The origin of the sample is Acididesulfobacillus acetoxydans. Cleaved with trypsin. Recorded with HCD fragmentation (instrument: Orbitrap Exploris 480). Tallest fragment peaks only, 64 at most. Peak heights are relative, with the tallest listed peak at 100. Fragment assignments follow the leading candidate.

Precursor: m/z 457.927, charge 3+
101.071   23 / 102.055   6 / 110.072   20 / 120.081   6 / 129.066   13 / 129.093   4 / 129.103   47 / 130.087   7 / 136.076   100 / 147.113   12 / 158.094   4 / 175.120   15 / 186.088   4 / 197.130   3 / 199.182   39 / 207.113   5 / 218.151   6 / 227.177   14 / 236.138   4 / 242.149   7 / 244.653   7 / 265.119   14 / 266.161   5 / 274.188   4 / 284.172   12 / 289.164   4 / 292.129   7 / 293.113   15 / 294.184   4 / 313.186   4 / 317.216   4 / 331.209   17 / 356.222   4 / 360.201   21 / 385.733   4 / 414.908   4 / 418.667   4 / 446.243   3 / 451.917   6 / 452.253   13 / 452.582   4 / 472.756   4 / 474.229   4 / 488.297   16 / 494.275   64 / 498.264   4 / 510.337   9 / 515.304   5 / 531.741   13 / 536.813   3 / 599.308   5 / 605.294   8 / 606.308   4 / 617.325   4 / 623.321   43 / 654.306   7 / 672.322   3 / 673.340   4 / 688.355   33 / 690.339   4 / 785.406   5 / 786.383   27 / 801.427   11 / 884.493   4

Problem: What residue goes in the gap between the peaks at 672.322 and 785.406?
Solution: The gap amounts to 113.084; the matching residue is leucine or isoleucine (L/I) at residue mass 113.084.

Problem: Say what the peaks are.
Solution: 175.120 is y1, 289.164 is y3, 360.201 is y4, 488.297 is y5, 244.653 is y5²⁺, 294.184 is y6²⁺, 472.756 is y9²⁺, 536.813 is y10²⁺, 672.322 is b6, 785.406 is b7, 158.094 is y1-NH3, 236.138 is y5-NH3²⁺, 654.306 is b6-H2O, 102.055 is a1, 451.917 is precursor-H2O³⁺, 452.253 is precursor-NH3³⁺

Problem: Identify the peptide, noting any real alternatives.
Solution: EGLKEDIVKAGGR (confidence 0.99)

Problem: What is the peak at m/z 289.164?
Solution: The ion observed at m/z 289.164 is y3. It represents the last 3 residues (GGR), charge 1+.